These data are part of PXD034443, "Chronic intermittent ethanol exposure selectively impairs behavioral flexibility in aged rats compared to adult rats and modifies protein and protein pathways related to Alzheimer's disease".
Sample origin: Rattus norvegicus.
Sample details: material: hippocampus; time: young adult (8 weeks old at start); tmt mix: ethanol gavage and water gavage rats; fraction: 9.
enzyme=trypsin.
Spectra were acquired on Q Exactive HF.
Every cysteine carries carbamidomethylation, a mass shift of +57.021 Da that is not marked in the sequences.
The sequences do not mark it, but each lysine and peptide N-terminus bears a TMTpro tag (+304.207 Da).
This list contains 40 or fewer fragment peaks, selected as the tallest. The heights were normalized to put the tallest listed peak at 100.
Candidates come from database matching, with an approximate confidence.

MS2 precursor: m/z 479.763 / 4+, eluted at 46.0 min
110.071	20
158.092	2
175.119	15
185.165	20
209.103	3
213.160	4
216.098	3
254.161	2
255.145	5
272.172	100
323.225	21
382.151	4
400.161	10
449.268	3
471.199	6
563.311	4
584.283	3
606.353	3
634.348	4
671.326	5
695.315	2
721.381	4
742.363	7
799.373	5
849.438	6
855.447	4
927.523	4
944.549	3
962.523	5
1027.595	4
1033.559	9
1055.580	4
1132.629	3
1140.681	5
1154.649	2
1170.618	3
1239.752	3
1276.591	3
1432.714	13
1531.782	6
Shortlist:
1. IVGSNASQLAHFDPR (confidence 90%)
Formula: C78[13C]7H135N23[15N]2O25
Calculated mass: 1915.0236 Da
Share of listed intensity explained: 55%
Organism: Rattus norvegicus
Assignments: 175.119 y1, 272.172 y2, 671.326 y5, 742.363 y6, 855.447 y7, 158.092 y1-17, 254.161 y2-18, 255.145 y2-17, 209.103 internal-AH, 216.098 internal-SQ, 400.161 internal-HFD, 471.199 internal-AHFD, 110.071 immonium H